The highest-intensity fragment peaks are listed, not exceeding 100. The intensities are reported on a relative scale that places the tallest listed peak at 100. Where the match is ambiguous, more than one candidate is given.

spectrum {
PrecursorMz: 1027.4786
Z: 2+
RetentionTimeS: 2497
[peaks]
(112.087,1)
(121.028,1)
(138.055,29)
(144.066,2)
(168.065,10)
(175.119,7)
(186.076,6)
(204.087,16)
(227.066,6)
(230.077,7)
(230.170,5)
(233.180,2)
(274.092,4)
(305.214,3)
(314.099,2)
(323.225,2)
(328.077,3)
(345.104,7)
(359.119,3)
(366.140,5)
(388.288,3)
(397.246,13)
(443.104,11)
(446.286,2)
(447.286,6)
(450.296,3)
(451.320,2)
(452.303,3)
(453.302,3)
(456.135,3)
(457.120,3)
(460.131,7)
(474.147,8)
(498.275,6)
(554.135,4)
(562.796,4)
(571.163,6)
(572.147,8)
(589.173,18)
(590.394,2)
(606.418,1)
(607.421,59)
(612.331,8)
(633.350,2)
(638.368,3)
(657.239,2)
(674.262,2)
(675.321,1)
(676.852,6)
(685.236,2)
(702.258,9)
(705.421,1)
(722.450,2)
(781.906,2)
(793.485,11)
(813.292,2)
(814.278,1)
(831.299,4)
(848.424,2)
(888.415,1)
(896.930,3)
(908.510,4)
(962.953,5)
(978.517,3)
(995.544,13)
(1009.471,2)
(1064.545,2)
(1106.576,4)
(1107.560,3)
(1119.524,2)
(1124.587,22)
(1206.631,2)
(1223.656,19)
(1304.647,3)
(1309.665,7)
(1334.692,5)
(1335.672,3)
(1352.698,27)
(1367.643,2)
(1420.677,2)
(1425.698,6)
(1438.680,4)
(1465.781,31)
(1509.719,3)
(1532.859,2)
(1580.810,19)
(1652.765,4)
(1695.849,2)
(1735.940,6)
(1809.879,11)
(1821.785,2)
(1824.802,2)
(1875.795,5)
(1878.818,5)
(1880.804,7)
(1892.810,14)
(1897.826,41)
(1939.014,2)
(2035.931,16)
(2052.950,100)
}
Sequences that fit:
1. [Acetyl]-SDNDDIEVESDADK[TMTpro]R, 99%
Modified residues: acetylation on the N-terminus and a TMTpro tag on K14 | Chemical formula: C76[13C]7H133N21[15N]2O37 | Intensity explained: 49% | Backbone bonds with an ion: 14 of 14 | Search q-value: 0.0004 | Protein: Isoform Short of Protein max (Max, P52164-2) | Residues: 2-16 | Precursor neutral mass: 2052.943 Da | Order not fixed by the main ion series: none
Labelled peaks:
112.087	immonium R-NH3
175.119	y1
227.066	b2-H2O
230.077	int. DN
305.214	tag ion
345.104	int. DND
359.119	b3
456.135	b4-H2O
457.120	b4-NH3
460.131	int. DNDD
474.147	b4
562.796	y7^2
571.163	b5-H2O
572.147	b5-NH3
589.173	b5
590.394	y2-NH3
607.421	y2
612.331	y8^2
674.262	a6
676.852	y9^2
685.236	b6-NH3
702.258	b6
705.421	y3-NH3
722.450	y3
781.906	y11-H2O^2
793.485	y4
813.292	b7-H2O
814.278	b7-NH3
831.299	b7
848.424	y12^2
896.930	y13-NH3^2
908.510	y5
962.953	y14^2
978.517	y6-NH3
995.544	y6
1106.576	y7-H2O
1107.560	y7-NH3
1124.587	y7
1206.631	y8-NH3
1223.656	y8
1334.692	y9-H2O
1335.672	y9-NH3
1352.698	y9
1465.781	y10
1580.810	y11
1695.849	y12
1809.879	y13

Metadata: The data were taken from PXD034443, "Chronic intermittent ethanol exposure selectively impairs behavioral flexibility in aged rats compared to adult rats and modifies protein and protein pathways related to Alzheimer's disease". Biological source: Rattus norvegicus. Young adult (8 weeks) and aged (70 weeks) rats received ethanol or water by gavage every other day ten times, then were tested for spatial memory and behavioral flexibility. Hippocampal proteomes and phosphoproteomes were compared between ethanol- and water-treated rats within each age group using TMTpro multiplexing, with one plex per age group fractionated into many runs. The proteins underwent trypsin digestion. For these measurements the instrument was Q Exactive HF.